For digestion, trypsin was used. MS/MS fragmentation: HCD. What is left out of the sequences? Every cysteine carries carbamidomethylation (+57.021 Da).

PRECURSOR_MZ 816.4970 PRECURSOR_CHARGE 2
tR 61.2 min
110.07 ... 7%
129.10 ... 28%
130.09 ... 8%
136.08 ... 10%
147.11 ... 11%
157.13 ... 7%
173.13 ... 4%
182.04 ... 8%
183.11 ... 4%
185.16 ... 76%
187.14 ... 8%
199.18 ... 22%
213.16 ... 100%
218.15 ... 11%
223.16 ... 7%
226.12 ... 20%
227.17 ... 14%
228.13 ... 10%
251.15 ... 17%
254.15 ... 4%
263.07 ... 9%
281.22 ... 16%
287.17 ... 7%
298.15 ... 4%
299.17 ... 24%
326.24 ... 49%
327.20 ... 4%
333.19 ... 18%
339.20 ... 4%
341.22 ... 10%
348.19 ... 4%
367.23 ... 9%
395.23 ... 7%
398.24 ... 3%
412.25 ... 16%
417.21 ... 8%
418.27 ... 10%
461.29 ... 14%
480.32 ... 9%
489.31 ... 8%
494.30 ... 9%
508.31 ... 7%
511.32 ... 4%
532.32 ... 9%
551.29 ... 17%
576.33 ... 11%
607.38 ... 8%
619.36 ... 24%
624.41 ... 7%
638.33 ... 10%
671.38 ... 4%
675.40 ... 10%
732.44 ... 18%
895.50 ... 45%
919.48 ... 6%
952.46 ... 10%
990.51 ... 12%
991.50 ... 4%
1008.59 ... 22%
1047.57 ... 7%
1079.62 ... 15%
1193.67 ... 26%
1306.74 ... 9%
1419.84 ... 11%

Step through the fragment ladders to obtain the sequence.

The precursor ion (m/z 816.4970, charge 2+) has a neutral mass of 1630.979 Da.

The y series goes from the C-terminus, and its starting value is water plus a proton (19.018):
y1 147.11: +128.09 = K
y2 333.19: +186.08 = W
y3 461.29: +128.10 = K
y4 532.32: +71.03 = A
y5 619.36: +87.04 = S
y6 732.44: +113.08 = L/I
y7 895.50: +163.06 = Y
y8 1008.59: +113.09 = L/I
y9 1079.62: +71.03 = A
y10 1193.67: +114.05 = N
y11 1306.74: +113.07 = L/I
y12 1419.84: +113.10 = L/I
End of the y ladder to MH+: 212.15 = maybe L/I + V; order not shown

For the b series, read from the N-terminus and start from a proton (1.007):
b2 213.16: +212.15 = maybe L/I + V; order not shown
b3 326.24: +113.08 = L/I
b ion 624.41: +298.17 = an unassigned stretch

Partial sequence: <gap 212.15>LLNALYLSAKWK. L = Leu or Ile.

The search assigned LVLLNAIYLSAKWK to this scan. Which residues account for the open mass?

LV weighs 212.152, for the gap of 212.15.
Total: 1630.981 Da calculated, 1630.979 Da from the precursor.

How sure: 99%
What each peak is: y(1)-H2O 129.10 | y(1)-NH3 130.09 | Y immonium 136.08 | y(1) 147.11 | a(2) 185.16 | int LL-CO 199.18 | b(2) 213.16 | int LL 227.17 | int LN 228.13 | int SAK 287.17 | int LNA 299.17 | b(3) 326.24 | y(2) 333.19 | int LLN 341.22 | int AIY 348.19 | int LLNA 412.25 | y(3) 461.29 | y(4) 532.32 | b(6)-NH3 607.38 | y(5) 619.36 | b(6) 624.41 | y(6) 732.44 | y(7) 895.50 | y(8) 1008.59 | y(9) 1079.62 | y(10) 1193.67 | y(11) 1306.74 | y(12) 1419.84